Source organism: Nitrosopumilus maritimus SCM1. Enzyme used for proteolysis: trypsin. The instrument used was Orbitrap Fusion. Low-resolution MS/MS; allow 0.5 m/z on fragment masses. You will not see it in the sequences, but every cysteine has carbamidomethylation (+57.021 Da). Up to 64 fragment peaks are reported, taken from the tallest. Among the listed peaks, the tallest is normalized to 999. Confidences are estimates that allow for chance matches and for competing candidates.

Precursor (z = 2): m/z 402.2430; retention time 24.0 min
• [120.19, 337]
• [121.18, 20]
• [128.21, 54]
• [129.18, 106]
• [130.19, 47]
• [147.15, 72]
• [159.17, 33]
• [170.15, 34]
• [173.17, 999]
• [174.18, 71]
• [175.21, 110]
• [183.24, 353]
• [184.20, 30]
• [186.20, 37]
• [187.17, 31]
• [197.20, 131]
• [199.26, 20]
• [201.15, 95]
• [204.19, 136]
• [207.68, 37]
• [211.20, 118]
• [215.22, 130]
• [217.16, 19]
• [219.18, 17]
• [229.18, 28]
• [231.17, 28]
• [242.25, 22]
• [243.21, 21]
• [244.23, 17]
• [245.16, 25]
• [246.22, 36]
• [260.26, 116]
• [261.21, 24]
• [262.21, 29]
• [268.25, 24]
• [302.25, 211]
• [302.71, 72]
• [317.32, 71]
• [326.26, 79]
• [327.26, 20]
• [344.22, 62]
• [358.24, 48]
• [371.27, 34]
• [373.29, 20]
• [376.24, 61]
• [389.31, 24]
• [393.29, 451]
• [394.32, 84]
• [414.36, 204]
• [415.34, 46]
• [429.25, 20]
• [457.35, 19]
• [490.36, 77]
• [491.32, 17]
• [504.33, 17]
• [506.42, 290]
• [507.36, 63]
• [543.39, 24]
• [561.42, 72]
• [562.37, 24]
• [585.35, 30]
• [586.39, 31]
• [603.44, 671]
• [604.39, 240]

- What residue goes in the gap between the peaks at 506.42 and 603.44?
  Between the peaks lies a gap of 97.02, matching proline (P), for which the residue mass is 97.05.

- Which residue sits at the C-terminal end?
  R, arginine.

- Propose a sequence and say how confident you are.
  SIPIFAR
Probability correct: 0.99

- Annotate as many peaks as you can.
  imm F = 120.19; a2 = 173.17; y1 = 175.21; b2-H2O = 183.24; b2 = 201.15; y2-NH3 = 229.18; y2 = 246.22; y5²⁺ = 302.25; y3-NH3 = 376.24; y4 = 506.42; y4 13C = 507.36; y5-NH3 = 586.39; y5 = 603.44; y5 13C = 604.39

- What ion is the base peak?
  Peak at m/z 173.17, assigned a2: the first 2 residues (SI), charge 1+, minus CO.